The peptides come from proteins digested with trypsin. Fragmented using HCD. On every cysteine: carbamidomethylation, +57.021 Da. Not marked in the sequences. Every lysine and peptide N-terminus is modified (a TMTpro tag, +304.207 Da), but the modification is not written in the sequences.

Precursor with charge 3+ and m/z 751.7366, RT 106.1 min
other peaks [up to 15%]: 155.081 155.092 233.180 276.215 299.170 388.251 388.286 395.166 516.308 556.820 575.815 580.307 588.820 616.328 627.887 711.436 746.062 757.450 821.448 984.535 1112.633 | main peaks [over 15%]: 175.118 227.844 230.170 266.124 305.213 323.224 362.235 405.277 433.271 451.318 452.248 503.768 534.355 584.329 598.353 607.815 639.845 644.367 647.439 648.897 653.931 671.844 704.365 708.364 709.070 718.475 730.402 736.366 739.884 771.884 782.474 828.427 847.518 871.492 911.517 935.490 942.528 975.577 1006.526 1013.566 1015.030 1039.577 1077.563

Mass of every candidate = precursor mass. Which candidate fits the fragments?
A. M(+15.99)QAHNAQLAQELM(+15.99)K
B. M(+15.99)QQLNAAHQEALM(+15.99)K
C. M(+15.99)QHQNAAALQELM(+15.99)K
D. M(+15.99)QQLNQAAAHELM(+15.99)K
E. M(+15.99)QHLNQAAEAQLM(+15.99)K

Pick B, M(+15.99)QQLNAAHQEALM(+15.99)K. Compare the matched b and y ions: 9 for A, 19 for B, 7 for C, 10 for D and 9 for E.

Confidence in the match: 99%
Ions assigned:
- prec-CH4SO^3, 730.402
- b7-CH4SO, 1013.566
- b7, 1077.563
- y2-CH4SO, 534.355
- y1, 451.318
- y4-CH4SO, 718.475
- y5-CH4SO, 847.518
- b10^2, 736.366
- b11^2, 771.884
- intact tag, 305.213
- b6-CH4SO, 942.528
- y3-CH4SO, 647.439
- b6, 1006.526
- b3-CH4SO, 644.367
- y2, 598.353
- b9^2, 671.844
- b5-CH4SO, 871.492
- b3, 708.364
- y5, 911.517
- b8^2, 607.815
- y6-CH4SO, 975.577
- y4, 782.474
- b12^2, 828.427
- y6, 1039.577
- b1, 452.248
- b5, 935.490
- y3, 711.436
- y7^2, 588.820
- b2-CH4SO, 516.308
- y7-CH4SO, 1112.633
- b4, 821.448
- b4-CH4SO, 757.450
- internal LNA, 299.170
- b2, 580.307
- prec-NH3^3, 746.062
- internal HQE, 395.166
- y7-CH4SO^2, 556.820